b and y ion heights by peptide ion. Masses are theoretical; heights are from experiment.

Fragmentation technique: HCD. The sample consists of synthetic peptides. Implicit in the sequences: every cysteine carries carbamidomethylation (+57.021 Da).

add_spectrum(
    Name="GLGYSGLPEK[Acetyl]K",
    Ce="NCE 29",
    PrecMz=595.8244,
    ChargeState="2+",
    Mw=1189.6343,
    ms2=[(147.113, 6, "y1"), (171.113, 21, "b2"), (228.134, 22, "b3"), (317.218, 18, "y2"), (391.198, 3, "b4"), (400.729, 2, "y7++"), (446.261, 3, "y3"), (478.230, 7, "b5"), (482.261, 2, "y8++"), (535.251, 2, "b6"), (543.314, 100, "y4"), (567.314, 3, "y10++"), (648.335, 4, "b7"), (656.398, 7, "y5"), (713.419, 38, "y6"), (800.451, 81, "y7"), (874.430, 2, "b9"), (963.515, 11, "y8"), (1020.536, 44, "y9"), (1044.536, 2, "b10")]
)

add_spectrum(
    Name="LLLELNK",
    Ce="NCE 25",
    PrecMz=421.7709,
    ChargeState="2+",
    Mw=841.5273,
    ms2=[(227.175, 100, "b2"), (261.156, 91, "y2"), (340.259, 9, "b3"), (374.240, 93, "y3"), (469.302, 25, "b4"), (503.282, 13, "y4"), (616.366, 92, "y5"), (729.451, 21, "y6")]
)

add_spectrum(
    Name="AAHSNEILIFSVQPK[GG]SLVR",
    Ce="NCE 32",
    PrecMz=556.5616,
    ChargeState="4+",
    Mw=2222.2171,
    ms2=[(175.119, 8, "y1"), (274.187, 3, "y2"), (280.140, 4, "b3"), (305.633, 4, "b6++"), (362.175, 5, "b7++"), (367.172, 3, "b4"), (387.271, 2, "y3"), (407.251, 28, "y6++"), (418.717, 2, "b8++"), (463.273, 4, "y11+++"), (471.280, 3, "y7++"), (474.303, 12, "y4"), (481.215, 5, "b5"), (520.814, 3, "y8++"), (564.330, 3, "y9++"), (610.258, 68, "b6"), (637.864, 11, "y10++"), (694.406, 3, "y11++"), (716.441, 3, "y5"), (723.342, 46, "b7"), (750.948, 1, "y12++"), (813.494, 100, "y6"), (836.426, 30, "b8"), (941.553, 31, "y7"), (949.510, 5, "b9"), (1040.621, 7, "y8"), (1127.653, 12, "y9"), (1274.722, 5, "y10")]
)